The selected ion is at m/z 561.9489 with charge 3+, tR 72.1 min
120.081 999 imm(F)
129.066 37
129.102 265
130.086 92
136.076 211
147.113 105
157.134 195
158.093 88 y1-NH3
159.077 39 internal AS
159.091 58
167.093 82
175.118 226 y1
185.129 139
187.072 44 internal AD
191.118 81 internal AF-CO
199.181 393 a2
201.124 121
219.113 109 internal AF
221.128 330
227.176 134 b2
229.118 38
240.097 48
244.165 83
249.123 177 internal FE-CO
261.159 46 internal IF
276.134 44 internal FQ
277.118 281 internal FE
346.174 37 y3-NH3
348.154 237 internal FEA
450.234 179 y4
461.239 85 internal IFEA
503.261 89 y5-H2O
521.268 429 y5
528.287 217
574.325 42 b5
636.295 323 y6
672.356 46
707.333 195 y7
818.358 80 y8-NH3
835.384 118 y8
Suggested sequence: LIFEAFQQADASTSR
Probability: 50%
Lower-ranked matches: IIFEAFQQADASTSR - 50%
Mass alone cannot separate the I and L versions.

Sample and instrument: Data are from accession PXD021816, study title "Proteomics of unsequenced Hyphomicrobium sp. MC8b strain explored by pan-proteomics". Sampled organism(s): Hyphomicrobium sp. MC8b. Recorded for this sample: strain: MC8b; material: cells; medium: mineral minimal medium; time: exponential phase; genome: PRJEB40967. Protease used: trypsin. The mass spectrometer was Q Exactive HF.